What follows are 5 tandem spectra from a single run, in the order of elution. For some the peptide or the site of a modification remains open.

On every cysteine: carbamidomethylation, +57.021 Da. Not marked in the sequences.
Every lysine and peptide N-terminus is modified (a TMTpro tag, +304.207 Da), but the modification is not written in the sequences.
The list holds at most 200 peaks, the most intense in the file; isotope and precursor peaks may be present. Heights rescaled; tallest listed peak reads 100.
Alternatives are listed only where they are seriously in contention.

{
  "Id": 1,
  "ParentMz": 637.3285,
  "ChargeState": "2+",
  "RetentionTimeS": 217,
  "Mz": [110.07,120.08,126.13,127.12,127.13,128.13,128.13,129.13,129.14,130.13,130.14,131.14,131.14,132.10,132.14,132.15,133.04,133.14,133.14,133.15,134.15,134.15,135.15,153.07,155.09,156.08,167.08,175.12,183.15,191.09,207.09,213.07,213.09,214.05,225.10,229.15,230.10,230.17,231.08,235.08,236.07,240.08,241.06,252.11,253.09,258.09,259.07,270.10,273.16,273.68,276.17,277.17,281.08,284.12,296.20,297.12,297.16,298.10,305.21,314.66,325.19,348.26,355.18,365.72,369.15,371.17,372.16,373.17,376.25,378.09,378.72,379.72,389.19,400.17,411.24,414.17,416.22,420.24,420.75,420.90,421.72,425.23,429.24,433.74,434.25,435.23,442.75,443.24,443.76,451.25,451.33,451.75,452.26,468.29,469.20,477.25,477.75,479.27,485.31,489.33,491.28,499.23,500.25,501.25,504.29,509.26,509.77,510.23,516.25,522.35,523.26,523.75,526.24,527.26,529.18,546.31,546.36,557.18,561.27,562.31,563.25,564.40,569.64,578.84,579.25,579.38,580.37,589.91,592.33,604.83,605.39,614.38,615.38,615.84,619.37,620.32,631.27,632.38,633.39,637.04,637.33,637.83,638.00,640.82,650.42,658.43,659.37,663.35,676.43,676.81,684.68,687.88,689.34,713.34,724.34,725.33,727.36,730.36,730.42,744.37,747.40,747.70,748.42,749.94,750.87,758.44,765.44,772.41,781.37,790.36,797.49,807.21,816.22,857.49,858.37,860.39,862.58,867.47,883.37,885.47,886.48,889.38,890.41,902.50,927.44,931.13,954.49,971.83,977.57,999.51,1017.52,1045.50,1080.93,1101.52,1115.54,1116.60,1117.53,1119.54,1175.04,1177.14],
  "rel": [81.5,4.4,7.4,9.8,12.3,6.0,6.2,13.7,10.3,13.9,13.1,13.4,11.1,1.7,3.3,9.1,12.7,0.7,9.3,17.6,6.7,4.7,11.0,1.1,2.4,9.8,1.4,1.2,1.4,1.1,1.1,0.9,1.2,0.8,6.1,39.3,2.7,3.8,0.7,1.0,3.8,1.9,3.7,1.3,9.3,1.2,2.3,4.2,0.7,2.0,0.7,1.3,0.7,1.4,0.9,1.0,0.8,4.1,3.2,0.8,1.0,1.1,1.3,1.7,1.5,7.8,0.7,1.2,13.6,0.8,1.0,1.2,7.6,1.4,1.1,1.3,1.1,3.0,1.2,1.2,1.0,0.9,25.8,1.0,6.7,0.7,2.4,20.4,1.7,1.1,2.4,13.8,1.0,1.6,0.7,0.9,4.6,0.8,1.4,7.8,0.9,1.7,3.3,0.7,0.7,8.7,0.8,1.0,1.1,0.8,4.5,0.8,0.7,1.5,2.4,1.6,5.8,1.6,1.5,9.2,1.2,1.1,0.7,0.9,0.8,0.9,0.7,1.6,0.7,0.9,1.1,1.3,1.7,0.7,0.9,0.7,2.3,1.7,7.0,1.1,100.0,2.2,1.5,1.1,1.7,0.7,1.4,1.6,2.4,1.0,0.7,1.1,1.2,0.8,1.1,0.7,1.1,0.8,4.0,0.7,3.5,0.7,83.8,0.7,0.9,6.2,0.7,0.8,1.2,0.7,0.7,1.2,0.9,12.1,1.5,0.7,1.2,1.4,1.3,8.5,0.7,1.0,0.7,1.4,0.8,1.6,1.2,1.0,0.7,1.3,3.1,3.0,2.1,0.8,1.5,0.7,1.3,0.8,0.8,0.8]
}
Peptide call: ALGSDHCPI
Probability correct: 0.99
Modifications: only the fixed ones | Precursor neutral mass: 1272.642 Da
Identified fragments: 637.33 precursor++; 748.42 b5; 110.07 imm(H); 229.15 y2; 443.24 b6++; 133.15 reporter; 130.13 reporter; 129.13 reporter; 376.25 b1; 131.14 reporter; 130.14 reporter; 133.04 imm(C(cam)); 127.13 reporter; 131.14 reporter; 135.15 reporter; 129.14 reporter; 127.12 reporter; 253.09 internal DH; 133.14 reporter; 132.15 reporter; 885.47 b6; 371.17 y3-H2O; 489.33 b2; 389.19 y3; 126.13 reporter; 633.39 b4; 134.15 reporter; 128.13 reporter; 225.10 internal DH-CO; 128.13 reporter; 546.36 b3; 134.15 reporter; 523.26 b7++; 270.10 internal HC-CO; 298.10 internal HC; 132.14 reporter; 305.21 cleaved tag; 1017.52 a7; 1045.50 b7; 637.83 precursor++ isotope; 615.38 b4-H2O; 867.47 b6-H2O; 373.17 internal LGSD; 348.26 a1; 605.39 a4; 526.24 y4

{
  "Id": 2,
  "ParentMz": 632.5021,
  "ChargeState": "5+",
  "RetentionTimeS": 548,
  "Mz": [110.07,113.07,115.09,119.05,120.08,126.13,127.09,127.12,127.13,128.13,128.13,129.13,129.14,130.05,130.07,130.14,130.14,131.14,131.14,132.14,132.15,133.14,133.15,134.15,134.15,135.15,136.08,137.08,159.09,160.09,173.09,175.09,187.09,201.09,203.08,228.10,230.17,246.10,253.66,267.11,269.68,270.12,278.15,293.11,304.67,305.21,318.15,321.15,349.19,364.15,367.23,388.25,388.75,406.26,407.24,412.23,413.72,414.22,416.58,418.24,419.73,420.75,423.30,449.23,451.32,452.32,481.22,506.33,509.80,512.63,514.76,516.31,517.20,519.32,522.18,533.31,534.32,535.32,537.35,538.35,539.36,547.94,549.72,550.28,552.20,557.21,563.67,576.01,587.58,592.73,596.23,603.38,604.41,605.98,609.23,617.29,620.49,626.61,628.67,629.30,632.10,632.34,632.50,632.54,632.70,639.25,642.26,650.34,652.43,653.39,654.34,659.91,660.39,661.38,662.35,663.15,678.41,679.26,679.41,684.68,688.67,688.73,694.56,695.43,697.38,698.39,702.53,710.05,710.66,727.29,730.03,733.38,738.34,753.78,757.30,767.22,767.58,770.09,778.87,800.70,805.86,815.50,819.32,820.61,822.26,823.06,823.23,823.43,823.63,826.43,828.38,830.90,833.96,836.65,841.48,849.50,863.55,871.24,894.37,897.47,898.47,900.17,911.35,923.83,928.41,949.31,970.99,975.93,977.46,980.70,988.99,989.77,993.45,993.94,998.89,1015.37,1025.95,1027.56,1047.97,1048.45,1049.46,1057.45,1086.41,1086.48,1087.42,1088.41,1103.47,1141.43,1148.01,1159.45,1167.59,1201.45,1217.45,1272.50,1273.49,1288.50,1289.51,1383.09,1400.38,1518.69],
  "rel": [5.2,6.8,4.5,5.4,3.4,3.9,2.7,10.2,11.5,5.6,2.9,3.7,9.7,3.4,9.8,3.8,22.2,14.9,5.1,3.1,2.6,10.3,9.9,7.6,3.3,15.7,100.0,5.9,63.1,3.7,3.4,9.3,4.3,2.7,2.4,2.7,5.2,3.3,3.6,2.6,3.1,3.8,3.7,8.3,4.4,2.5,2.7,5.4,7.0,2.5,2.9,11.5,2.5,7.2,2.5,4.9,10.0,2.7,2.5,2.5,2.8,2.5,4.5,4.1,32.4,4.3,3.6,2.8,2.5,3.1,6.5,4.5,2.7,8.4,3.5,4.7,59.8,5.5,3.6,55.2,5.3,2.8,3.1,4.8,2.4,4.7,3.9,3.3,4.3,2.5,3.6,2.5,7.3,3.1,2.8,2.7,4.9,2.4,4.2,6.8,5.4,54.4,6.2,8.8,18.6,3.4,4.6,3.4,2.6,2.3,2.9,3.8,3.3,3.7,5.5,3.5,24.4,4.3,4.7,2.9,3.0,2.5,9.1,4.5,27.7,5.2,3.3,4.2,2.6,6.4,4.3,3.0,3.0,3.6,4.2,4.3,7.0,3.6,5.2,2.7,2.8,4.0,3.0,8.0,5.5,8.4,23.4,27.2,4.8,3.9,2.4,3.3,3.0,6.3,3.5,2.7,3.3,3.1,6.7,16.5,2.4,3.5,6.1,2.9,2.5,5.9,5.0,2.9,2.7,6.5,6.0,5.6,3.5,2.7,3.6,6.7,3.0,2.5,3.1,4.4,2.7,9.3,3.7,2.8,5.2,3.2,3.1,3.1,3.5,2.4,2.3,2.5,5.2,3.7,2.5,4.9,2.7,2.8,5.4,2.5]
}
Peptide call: TQYEAMASSN(+0.98)MHEAEEWYRSK picked at isotope +1
Probability correct: 0.75
Precursor neutral mass: 3157.474 Da (M+1 peak)
Identified fragments: 136.08 imm(Y); 159.09 imm(W); 534.32 b2; 538.35 y2; 451.32 y1; 697.38 b3; 130.14 reporter; 897.47 b5; 135.15 reporter; 131.14 reporter; 127.13 reporter; 133.14 reporter; 127.12 reporter; 133.15 reporter; 129.14 reporter; 175.09 internal AM-CO; 293.11 internal YE; 134.15 reporter; 406.26 b1; 137.08 imm(Y) isotope; 128.13 reporter; 535.32 b2 isotope; 539.36 y2 isotope; 110.07 imm(H); 698.39 b3 isotope; 131.14 reporter; 516.31 b2-H2O; 452.32 y1 isotope; 126.13 reporter; 826.43 b4; 130.14 reporter; 129.13 reporter; 160.09 imm(W) isotope; 173.09 internal EA-CO; 134.15 reporter; 269.68 y2++; 132.14 reporter; 128.13 reporter; 506.33 a2; 201.09 internal EA; 977.46 y13-H2O++; 710.66 y15+++; 132.15 reporter; 267.11 internal HE; 305.21 cleaved tag; 420.75 y4-NH3++; 364.15 internal YEA; 898.47 b5 isotope; 203.08 internal AM

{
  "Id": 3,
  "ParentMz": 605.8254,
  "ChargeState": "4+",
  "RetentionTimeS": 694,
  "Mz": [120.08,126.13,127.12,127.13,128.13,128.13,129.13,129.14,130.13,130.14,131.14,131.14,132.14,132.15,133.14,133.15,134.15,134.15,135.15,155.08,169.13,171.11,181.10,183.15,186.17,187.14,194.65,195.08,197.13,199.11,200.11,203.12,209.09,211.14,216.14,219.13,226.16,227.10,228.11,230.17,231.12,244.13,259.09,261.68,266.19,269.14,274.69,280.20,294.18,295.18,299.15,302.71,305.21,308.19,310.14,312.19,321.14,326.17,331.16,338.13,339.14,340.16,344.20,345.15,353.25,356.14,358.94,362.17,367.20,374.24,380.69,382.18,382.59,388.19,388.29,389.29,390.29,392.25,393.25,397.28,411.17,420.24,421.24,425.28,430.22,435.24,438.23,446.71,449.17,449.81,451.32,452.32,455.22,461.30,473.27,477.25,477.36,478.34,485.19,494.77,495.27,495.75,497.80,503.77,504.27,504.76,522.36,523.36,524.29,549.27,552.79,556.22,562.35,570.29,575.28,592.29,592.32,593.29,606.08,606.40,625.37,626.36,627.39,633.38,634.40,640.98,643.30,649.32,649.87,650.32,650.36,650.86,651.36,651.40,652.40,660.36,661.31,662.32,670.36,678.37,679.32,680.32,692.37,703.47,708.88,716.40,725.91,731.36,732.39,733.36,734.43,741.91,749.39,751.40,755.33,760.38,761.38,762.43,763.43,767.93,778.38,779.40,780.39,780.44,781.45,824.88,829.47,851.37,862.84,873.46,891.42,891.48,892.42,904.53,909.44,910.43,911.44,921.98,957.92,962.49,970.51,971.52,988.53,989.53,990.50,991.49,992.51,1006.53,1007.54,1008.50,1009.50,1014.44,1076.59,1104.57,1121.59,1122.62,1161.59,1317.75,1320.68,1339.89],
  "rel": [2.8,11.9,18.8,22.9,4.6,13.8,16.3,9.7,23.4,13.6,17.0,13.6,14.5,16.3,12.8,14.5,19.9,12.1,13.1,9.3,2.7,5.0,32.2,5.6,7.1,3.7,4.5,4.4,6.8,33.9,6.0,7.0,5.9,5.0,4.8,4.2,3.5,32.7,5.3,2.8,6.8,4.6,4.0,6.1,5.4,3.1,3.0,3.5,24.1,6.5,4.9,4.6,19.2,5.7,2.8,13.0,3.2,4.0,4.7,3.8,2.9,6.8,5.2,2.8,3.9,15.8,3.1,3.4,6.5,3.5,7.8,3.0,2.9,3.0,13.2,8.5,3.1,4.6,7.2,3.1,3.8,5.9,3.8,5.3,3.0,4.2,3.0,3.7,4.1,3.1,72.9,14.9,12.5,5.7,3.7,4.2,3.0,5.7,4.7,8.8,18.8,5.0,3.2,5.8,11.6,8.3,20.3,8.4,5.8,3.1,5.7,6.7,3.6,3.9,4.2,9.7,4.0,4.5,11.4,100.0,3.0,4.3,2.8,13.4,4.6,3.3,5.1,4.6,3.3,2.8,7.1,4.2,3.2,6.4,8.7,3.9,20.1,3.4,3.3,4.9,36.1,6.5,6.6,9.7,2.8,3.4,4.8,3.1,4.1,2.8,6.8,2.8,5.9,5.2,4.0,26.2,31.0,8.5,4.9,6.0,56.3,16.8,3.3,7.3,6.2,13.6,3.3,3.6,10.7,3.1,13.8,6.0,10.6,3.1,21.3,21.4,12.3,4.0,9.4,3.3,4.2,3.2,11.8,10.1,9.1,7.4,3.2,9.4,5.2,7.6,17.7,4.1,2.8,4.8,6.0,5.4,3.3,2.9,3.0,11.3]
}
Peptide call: no reliable match
Precursor neutral mass: 2419.272 Da

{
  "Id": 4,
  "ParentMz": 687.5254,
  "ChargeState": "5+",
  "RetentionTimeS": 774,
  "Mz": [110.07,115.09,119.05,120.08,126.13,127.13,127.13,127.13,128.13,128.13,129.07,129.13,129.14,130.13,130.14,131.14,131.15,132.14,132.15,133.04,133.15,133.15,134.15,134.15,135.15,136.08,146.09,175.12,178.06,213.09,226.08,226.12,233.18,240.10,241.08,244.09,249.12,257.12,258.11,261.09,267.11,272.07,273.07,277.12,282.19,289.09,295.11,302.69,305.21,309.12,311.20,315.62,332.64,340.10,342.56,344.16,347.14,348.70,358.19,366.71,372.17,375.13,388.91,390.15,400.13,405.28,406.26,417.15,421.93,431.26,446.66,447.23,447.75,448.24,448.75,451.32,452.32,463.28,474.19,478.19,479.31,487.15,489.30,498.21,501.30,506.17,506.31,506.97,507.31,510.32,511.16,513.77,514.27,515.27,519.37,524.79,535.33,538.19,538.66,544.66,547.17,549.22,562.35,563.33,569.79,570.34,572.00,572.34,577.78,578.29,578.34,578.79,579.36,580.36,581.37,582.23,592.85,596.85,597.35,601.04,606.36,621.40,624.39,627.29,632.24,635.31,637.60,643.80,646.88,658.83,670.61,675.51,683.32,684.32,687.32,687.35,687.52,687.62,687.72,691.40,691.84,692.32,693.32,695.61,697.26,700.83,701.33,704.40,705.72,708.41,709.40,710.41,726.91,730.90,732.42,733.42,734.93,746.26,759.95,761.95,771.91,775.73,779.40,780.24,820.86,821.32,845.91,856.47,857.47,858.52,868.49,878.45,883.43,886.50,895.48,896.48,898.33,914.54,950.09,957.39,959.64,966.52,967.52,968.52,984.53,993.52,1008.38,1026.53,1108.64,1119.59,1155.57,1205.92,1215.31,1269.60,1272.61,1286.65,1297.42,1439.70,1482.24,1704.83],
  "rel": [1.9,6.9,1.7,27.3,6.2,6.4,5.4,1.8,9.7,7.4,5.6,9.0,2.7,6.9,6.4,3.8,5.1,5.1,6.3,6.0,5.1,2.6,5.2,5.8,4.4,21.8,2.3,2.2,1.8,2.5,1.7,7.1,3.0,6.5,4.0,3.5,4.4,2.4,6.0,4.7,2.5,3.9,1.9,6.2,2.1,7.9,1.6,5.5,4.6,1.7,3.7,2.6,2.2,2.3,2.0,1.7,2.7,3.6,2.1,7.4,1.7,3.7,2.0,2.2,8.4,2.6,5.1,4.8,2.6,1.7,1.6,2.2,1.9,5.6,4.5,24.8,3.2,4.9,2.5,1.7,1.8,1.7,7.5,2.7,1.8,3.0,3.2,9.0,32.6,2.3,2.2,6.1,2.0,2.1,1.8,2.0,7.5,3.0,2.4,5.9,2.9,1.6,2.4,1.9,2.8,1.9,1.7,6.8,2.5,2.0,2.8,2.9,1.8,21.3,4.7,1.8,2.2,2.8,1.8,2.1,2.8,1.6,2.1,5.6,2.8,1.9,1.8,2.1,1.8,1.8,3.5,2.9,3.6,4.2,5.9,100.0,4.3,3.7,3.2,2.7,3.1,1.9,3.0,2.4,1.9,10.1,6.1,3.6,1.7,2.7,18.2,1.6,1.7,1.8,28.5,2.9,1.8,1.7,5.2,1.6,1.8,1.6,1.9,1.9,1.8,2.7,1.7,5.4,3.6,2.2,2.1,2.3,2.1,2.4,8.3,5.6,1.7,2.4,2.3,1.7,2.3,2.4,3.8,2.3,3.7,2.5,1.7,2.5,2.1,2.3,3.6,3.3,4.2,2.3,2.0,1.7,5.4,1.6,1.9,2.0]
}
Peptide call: TTPQYMENMEQVFEQCQQFEEK picked at isotope +1
Probability correct: 0.99
Modifications: only the fixed ones | Precursor neutral mass: 3432.591 Da (M+1 peak)
Identified fragments: 507.31 b2; 732.42 b4; 120.08 imm(F); 451.32 y1; 136.08 imm(Y); 580.36 y2; 709.40 y3; 128.13 reporter; 129.13 reporter; 895.48 b5; 289.09 internal QC; 489.30 b2-H2O; 128.13 reporter; 226.12 internal PQ; 130.13 reporter; 240.10 internal EQ-H2O; 127.13 reporter; 130.14 reporter; 132.15 reporter; 277.12 internal FE; 126.13 reporter; 133.04 imm(C(cam)); 258.11 internal EQ; 687.32 precursor^5; 134.15 reporter; 896.48 b5 isotope; 856.47 y4; 127.13 reporter; 134.15 reporter; 406.26 b1; 133.15 reporter; 132.14 reporter; 131.15 reporter; 417.15 internal QCQ; 261.09 internal ME; 581.37 y2 isotope; 305.21 cleaved tag; 135.15 reporter; 249.12 internal FE-CO; 687.52 precursor^5 isotope; 967.52 y5-H2O isotope; 131.14 reporter; 984.53 y5; 375.13 internal MEN; 857.47 y4 isotope; 1155.57 b7; 244.09 internal EN; 687.72 precursor^5 2nd isotope; 452.32 y1 isotope; 691.84 y8-H2O++; 506.17 internal MENM; 538.19 internal YMEN; 691.40 y3-H2O; 129.14 reporter; 133.15 reporter; 1026.53 b6; 562.35 y2-H2O; 257.12 internal QQ; 966.52 y5-H2O; 1269.60 b8; 968.52 y5-H2O 2nd isotope; 878.45 b5-NH3; 1272.61 y7; 563.33 y2-NH3; 127.13 reporter; 479.31 a2; 226.08 internal EN-H2O; 710.41 y3 isotope

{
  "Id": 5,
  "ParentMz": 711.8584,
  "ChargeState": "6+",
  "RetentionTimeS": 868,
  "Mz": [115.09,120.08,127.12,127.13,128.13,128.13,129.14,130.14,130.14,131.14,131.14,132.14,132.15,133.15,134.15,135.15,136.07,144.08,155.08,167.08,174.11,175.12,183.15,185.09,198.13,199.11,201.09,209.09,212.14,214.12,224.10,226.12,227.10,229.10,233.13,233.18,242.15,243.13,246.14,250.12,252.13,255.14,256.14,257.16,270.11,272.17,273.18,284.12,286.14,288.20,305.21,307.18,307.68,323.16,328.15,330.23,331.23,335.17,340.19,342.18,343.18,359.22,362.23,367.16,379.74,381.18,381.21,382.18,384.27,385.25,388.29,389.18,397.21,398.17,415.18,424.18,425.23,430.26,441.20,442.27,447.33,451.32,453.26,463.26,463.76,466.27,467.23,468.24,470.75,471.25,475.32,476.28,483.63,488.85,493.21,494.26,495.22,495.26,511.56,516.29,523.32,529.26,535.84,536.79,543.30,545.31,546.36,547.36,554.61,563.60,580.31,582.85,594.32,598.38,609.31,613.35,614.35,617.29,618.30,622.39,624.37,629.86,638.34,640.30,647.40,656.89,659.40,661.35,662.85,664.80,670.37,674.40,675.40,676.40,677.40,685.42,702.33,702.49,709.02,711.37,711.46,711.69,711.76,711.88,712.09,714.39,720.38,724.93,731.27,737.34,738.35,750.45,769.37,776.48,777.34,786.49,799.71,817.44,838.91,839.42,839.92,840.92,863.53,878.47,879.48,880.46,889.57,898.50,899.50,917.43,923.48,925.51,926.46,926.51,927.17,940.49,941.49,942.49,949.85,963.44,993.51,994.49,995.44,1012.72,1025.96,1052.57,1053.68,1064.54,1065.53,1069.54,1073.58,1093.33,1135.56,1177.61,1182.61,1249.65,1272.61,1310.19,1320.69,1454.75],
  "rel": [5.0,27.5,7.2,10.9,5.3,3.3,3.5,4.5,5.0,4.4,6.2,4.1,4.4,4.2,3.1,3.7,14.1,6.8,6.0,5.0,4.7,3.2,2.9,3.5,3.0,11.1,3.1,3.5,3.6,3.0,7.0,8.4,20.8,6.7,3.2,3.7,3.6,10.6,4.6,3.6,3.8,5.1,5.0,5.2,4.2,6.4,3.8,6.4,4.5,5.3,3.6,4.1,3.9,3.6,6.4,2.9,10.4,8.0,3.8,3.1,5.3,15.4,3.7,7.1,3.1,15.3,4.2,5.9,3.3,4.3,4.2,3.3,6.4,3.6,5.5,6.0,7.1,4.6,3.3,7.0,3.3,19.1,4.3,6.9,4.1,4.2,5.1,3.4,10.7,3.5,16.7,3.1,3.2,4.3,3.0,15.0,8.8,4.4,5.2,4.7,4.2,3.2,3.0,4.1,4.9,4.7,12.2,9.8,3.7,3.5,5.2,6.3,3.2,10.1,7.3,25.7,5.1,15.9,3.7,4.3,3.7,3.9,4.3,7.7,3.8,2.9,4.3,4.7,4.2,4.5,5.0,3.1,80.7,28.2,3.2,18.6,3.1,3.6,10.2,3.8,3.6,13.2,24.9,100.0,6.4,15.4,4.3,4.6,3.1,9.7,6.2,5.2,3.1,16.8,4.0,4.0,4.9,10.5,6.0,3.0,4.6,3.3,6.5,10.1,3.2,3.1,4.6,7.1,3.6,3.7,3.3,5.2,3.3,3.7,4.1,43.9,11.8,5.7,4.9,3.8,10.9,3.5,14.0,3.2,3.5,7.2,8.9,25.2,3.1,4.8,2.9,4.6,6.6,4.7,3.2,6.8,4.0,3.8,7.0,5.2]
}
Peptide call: GLAEPGSFLDYPSTEPQPGPELPPGDGALEPETPMLPR picked at isotope +3
Probability correct: 0.90
Modifications: only the fixed ones | Precursor neutral mass: 4265.107 Da (M+3 peak)
Identified fragments: 675.40 b4; 940.49 y8; 676.40 b4 isotope; 120.08 imm(F); 613.35 y5; 475.32 b2; 617.29 internal PGSFLD; 714.39 y6; 381.18 internal PGPE; 494.26 internal PGPEL; 136.07 imm(Y); 546.36 b3; 941.49 y8 isotope; 127.13 reporter; 470.75 y8++; 547.36 b3 isotope; 495.22 internal PPGDGA; 127.12 reporter; 367.16 internal PPGD; 898.50 b7-H2O; 328.15 internal TEP; 272.17 y2; 284.12 internal EPG; 131.14 reporter; 424.18 internal PPGDG; 838.91 y16++; 382.18 internal PGPE isotope; 942.49 y8 2nd isotope; 415.18 internal PSTE; 128.13 reporter; 1454.75 b11; 614.35 y5 isotope; 255.14 y2-NH3; 130.14 reporter; 1069.54 y9; 516.29 y4; 839.92 y16++ 2nd isotope; 130.14 reporter; 286.14 internal PST; 131.14 reporter; 495.26 internal PGPEL isotope; 132.15 reporter; 385.25 y3; 270.11 internal PGD; 133.15 reporter; 307.18 y5++; 132.14 reporter; 307.68 y5++ isotope; 252.13 internal PGP; 340.19 internal PEL; 647.40 a4; 135.15 reporter; 362.23 b1; 305.21 cleaved tag; 398.17 internal PGDGA; 242.15 internal GAL; 899.50 b7-H2O isotope; 129.14 reporter; 128.13 reporter; 389.18 internal PGSF; 447.33 a2; 1182.61 y10; 677.40 b4 2nd isotope; 175.12 y1; 342.18 internal PML; 134.15 reporter; 839.42 y16++ isotope

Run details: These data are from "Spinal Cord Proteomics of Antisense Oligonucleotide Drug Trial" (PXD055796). The analysed material came from Homo sapiens. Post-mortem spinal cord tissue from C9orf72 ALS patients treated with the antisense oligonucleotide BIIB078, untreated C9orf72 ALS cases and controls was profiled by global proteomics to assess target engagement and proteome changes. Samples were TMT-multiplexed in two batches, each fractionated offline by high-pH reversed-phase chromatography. Experimental condition: run type: fraction series; material: spinal cord tissue; extract: high-pH reversed-phase peptide fraction; fraction: 58. The protease here was trypsin. Fragmentation by HCD; spectra measured on Orbitrap Astral.